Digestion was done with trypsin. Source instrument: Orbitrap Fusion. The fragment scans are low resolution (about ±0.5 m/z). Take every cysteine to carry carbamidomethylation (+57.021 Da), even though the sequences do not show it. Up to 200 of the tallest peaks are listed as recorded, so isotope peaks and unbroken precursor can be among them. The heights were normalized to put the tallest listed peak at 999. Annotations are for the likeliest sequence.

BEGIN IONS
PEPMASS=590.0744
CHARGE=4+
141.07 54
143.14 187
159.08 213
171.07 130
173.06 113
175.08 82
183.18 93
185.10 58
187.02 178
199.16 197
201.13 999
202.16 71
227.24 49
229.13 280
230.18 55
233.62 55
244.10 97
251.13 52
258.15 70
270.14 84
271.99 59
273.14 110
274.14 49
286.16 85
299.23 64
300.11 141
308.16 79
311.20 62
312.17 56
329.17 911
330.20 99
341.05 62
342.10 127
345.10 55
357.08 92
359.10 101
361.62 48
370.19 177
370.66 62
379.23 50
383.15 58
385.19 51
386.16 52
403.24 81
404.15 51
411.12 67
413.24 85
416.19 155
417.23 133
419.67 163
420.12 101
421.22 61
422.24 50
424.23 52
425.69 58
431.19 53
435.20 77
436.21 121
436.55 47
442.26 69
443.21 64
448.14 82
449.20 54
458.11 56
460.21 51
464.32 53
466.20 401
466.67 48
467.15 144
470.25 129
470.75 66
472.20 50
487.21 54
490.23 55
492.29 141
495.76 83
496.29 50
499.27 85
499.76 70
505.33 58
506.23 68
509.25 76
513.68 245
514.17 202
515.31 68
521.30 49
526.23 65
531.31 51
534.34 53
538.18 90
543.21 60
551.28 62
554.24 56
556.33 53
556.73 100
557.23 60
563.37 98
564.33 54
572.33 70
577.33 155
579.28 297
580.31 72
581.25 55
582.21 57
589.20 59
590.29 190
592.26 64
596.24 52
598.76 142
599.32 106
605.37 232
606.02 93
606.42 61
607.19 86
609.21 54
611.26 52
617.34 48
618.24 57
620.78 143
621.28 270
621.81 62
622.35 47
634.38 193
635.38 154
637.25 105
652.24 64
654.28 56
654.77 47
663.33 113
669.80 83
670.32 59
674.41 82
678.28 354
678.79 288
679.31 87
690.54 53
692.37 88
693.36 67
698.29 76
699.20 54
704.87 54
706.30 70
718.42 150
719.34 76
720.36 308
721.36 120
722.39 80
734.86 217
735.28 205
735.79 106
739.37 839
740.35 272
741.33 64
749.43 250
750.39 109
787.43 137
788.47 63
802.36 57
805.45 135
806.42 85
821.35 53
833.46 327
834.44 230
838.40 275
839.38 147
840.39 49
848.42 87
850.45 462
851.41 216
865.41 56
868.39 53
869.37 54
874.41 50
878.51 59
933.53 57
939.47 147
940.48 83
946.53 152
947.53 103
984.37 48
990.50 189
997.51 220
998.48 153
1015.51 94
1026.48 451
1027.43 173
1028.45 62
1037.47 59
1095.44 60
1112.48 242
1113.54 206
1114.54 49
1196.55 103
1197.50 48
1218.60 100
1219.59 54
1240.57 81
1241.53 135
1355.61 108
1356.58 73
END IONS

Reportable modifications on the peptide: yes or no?
No modifications to list.

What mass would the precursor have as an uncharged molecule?
From (m/z − 1.00728) × 4 we get 2356.268 Da.

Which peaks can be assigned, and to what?
175.08 y1
329.17 y3
466.20 y4
579.28 y5
739.37 y6
370.19 y6^2
838.40 y7
939.47 y8
470.25 y8^2
1026.48 y9
1196.55 y11
598.76 y11^2
706.30 y13^2
848.42 y16^2
229.13 b2
342.10 b3
413.24 b4
526.23 b5
663.33 b6
720.36 b7
833.46 b8
1218.60 b12
311.20 y3-H2O
201.13 a2
692.37 a7
805.45 a8
946.53 b9 or b18^2
1015.51 b19^2 or b10-H2O
580.31 y5 M+1
740.35 y6 M+1
839.38 y7 M+1
940.48 y8 M+1
1027.43 y9 M+1
1197.50 y11 M+1
1219.59 b12 M+1

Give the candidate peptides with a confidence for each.
DIIALHGILSQGISTVCIHPGR
ID confidence: confident, 99%

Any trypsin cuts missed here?
None.

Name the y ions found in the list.
y1, y3, y4, y5, y6, y7, y8, y9, y11, y13 and y16.

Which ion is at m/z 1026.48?
For m/z 1026.48, the assignment is y9: the last 9 residues (STVCIHPGR), charge 1+.